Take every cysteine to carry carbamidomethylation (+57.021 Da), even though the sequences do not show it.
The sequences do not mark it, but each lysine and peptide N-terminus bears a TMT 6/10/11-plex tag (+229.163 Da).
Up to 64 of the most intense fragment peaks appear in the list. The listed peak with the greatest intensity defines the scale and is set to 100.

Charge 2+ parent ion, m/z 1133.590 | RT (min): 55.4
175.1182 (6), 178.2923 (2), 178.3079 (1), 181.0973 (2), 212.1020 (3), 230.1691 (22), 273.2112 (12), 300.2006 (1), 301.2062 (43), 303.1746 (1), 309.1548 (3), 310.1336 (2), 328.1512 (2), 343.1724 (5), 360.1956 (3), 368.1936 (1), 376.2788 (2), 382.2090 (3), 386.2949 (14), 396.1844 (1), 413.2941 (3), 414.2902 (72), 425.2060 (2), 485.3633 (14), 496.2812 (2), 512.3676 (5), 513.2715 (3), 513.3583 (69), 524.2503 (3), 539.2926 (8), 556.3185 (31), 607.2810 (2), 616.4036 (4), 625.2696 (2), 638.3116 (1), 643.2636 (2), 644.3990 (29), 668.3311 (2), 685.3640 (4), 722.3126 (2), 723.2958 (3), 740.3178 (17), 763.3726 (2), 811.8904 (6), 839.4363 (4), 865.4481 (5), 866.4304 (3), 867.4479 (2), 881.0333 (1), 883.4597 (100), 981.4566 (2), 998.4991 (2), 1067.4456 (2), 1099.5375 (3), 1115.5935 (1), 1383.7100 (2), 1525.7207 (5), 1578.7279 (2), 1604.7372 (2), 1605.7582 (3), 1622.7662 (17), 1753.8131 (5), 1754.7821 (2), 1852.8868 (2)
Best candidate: ALVMPPNSQTDPTEPVGGAR
Confidence: 0.99
Runners-up: none
Modifications: only the fixed ones
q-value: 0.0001
Protein: Retrotransposon-derived protein PEG10 (Peg10, Q7TN75)
Location: 310-329
Taxon: Mus musculus
Observed mass: 2265.165 Da
Peak assignments: 175.1182 -> y1, 212.1020 -> internal-PN, 230.1691 -> whole tag, 273.2112 -> a1, 301.2062 -> b1, 303.1746 -> y3, 309.1548 -> internal-PPN, 328.1512 -> internal-PTE, 343.1724 -> y4-NH3, 360.1956 -> y4, 382.2090 -> internal-PVGGA, 386.2949 -> a2, 396.1844 -> internal-PPNS, 414.2902 -> b2, 485.3633 -> a3, 513.3583 -> b3, 539.2926 -> y6-NH3, 556.3185 -> y6, 616.4036 -> a4, 643.2636 -> internal-PNSQTD, 644.3990 -> b4, 668.3311 -> y7-NH3, 685.3640 -> y7, 811.8904 -> y16 2+, 865.4481 -> y9-H2O, 866.4304 -> y9-NH3, 883.4597 -> y9, 981.4566 -> y10-NH3, 1099.5375 -> y11, 1383.7100 -> b11, 1525.7207 -> y15, 1605.7582 -> y16-NH3, 1622.7662 -> y16, 1753.8131 -> y17, 1852.8868 -> y18

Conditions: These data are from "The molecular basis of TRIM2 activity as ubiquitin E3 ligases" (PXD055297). The study's record names Homo sapiens and Mus musculus. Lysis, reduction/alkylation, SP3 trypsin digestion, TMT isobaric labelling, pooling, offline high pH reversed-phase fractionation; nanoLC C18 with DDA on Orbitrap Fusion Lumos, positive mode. The sample: method: TMT isobaric labelling, high pH reversed-phase fractionation, nanoLC-MS/MS DDA; fraction: fraction 11. Peptides were produced with trypsin as the protease. Fragmentation | HCD.